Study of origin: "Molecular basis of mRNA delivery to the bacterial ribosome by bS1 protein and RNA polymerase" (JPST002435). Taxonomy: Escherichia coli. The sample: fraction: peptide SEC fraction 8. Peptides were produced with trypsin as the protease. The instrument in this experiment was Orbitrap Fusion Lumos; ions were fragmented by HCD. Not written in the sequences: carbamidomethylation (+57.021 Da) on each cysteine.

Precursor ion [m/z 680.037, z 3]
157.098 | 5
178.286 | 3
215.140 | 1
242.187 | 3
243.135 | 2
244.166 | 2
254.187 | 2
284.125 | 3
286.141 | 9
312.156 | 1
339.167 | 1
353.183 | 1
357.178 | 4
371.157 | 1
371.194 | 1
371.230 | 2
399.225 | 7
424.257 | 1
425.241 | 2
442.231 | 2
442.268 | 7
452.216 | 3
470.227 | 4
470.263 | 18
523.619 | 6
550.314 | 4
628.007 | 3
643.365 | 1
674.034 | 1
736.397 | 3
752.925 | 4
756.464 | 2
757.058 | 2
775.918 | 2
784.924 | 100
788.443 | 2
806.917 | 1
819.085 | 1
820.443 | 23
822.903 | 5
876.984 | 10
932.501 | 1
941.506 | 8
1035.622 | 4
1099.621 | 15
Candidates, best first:
1. GVELAPGESVPM[Oxidation]VGVVEKPK (high)
Formula: C90H152N22O29S
Intensity explained: 86%
From protein: UTP--glucose-1-phosphate uridylyltransferase (galU, P0AEP5)
Residues: 185-204
Observed mass: 2037.089 Da
Fragment assignments: 157.098 [b2], 215.140 [internal EL-CO], 243.135 [internal EL], 244.166 [y2], 284.125 [internal PGE], 286.141 [b3], 371.157 [internal PGES], 371.230 [a4], 399.225 [b4], 442.268 [a5], 470.227 [internal PGESV], 470.263 [b5], 550.314 [y10 2+], 628.007 [y18 3+], 643.365 [y12 2+], 674.034 [parent-H2O 3+], 736.397 [y14 2+], 752.925 [y15-CH4SO 2+], 756.464 [y7], 775.918 [y15-H2O 2+], 784.924 [y15 2+], 788.443 [y16-CH4SO 2+], 820.443 [y16 2+], 876.984 [y17 2+], 932.501 [y18-H2O 2+], 941.506 [y18 2+], 1035.622 [y10-CH4SO], 1099.621 [y10]